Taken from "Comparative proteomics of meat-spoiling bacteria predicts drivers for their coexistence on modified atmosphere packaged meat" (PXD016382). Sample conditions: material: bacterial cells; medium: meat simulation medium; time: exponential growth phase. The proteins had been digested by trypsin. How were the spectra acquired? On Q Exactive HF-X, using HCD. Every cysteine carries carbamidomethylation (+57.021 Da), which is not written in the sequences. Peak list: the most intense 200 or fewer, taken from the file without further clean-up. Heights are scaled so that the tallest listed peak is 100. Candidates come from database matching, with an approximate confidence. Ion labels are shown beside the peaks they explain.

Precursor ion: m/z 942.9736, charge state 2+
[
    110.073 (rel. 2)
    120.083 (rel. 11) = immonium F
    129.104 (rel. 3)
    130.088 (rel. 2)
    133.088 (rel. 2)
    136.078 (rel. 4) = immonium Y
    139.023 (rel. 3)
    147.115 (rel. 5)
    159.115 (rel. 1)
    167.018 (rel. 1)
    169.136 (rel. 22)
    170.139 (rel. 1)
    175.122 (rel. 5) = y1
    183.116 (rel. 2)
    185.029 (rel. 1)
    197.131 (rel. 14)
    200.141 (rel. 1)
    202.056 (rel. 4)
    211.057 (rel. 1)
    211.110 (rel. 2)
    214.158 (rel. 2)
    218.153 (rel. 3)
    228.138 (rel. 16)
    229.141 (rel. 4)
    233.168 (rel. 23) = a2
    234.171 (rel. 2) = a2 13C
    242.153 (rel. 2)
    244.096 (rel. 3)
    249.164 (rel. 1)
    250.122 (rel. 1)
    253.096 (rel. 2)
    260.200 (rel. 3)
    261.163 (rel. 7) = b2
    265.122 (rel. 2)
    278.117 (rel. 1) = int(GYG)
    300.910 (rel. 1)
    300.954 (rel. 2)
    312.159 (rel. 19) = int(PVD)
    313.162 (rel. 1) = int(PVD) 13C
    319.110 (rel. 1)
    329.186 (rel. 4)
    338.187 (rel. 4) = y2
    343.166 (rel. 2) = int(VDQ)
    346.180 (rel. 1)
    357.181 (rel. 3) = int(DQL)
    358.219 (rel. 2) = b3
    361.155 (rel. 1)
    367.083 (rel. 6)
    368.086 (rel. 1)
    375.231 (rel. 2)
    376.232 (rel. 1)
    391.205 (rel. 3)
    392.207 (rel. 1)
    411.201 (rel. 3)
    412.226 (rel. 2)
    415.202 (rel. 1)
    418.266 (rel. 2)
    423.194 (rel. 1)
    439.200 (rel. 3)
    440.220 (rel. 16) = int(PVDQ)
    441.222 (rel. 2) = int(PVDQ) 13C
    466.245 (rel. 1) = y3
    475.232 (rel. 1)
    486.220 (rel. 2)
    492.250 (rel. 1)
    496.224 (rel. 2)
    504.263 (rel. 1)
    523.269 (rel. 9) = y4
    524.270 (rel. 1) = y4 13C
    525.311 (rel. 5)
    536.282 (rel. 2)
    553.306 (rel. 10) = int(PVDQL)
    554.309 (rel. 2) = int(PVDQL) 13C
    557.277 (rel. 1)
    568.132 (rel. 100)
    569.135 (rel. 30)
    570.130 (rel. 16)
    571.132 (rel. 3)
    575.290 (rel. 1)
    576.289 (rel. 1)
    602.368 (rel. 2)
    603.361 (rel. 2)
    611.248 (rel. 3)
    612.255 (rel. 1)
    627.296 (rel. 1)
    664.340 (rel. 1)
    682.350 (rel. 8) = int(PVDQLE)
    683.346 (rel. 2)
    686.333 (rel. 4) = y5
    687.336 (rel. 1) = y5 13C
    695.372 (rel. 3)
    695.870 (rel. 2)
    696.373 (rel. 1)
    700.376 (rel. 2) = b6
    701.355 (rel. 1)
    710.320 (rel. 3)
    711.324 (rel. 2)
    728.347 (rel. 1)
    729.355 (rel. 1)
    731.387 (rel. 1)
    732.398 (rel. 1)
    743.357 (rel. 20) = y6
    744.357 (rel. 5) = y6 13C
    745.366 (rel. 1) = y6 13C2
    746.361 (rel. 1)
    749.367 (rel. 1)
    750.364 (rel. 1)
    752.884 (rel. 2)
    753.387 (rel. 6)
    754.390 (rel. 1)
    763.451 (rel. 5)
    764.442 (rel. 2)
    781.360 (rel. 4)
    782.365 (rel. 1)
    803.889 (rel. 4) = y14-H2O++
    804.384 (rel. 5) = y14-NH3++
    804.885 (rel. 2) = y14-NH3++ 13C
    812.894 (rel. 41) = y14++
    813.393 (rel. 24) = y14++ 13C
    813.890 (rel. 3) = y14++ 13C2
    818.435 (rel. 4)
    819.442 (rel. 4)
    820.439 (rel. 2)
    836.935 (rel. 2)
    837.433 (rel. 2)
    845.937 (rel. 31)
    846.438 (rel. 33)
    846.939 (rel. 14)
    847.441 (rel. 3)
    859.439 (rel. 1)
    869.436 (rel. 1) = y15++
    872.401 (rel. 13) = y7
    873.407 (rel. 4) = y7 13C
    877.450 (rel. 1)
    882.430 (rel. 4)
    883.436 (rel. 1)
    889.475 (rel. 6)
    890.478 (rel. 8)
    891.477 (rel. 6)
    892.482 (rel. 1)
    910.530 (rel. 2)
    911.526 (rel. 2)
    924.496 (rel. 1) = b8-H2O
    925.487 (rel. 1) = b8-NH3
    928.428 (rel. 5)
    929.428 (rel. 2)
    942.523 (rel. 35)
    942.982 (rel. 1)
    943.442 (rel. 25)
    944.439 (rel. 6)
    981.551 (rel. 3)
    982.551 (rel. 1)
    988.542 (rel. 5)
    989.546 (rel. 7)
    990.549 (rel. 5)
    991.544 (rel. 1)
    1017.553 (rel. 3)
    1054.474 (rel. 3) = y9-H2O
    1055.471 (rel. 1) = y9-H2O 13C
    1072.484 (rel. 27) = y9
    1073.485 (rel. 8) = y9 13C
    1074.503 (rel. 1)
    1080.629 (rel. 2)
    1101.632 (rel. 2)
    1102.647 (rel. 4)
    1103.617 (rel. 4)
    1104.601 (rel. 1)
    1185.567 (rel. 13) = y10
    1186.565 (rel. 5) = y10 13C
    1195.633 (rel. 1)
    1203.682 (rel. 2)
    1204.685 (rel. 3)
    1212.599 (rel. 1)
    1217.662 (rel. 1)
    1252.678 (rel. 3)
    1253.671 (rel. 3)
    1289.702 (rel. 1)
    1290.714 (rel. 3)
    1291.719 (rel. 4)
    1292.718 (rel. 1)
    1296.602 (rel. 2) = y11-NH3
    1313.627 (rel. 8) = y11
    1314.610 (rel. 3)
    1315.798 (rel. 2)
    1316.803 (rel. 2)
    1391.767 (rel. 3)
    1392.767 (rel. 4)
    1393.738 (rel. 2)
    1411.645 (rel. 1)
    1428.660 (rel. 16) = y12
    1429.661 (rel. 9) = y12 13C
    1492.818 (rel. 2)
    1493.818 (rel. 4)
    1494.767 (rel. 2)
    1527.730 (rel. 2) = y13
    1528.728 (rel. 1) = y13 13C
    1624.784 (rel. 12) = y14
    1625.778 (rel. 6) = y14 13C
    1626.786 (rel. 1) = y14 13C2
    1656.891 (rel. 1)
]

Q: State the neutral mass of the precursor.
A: Neutral mass = 2 × (m/z − 1.00728) = 1883.933 Da.

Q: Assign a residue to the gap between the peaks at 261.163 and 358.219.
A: Gap of 97.056 observed, consistent with residue mass 97.053 for proline (P).

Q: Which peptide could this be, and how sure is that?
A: FIPVDQLEAEGYGQYR
P(correct): 0.99
Probable co-eluting peptide: LNYTTSTLVASENLDLK, 2+, precursor 941.51. Ions: y1 147.115, b2 228.138, y2 260.200, y3 375.231, b3 391.205, b4 492.250, y7 818.435, y8 889.475, y9 988.542, y10 1101.632